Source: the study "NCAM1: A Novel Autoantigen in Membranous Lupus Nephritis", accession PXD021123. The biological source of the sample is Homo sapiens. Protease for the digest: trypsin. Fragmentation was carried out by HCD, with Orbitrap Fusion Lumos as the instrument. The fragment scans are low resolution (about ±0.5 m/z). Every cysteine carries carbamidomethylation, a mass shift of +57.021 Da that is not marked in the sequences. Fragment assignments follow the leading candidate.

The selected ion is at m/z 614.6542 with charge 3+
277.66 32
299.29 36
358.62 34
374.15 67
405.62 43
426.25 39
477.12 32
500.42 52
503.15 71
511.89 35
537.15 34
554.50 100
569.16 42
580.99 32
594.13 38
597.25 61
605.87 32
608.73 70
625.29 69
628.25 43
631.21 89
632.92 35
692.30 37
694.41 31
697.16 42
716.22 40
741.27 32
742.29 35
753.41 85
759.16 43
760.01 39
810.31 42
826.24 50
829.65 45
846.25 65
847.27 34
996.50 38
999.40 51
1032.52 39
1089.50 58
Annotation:
374.15 → y3 +AQR
503.15 → y4 +E
631.21 → y5 +Q
759.16 → y6 +Q
846.25 → y7 +S
1032.52 → y9 +GE
1089.50 → y10 +G
426.25 → b4
554.50 → b5 +Q
277.66 → b5 2+
625.29 → b6 +A
753.41 → b7 +Q
810.31 → b8 +G
405.62 → b8 2+
996.50 → b10 +GE
299.29 → a3
608.73 → prec-H2O 3+
847.27 → y7 iso1
Ranking: {"LK[+14.0157]AVQAQGGESQQEAQR": "good"}
Mods: methylation on K2
Molecular formula: C75H128N26O28
Mass error: +0.9 ppm
Matched intensity: 54%
Protein's organism: Homo sapiens
Observed mass: 1840.941 Da
Residues the ladder does not order: L1-V4, G9-E10, A15-R17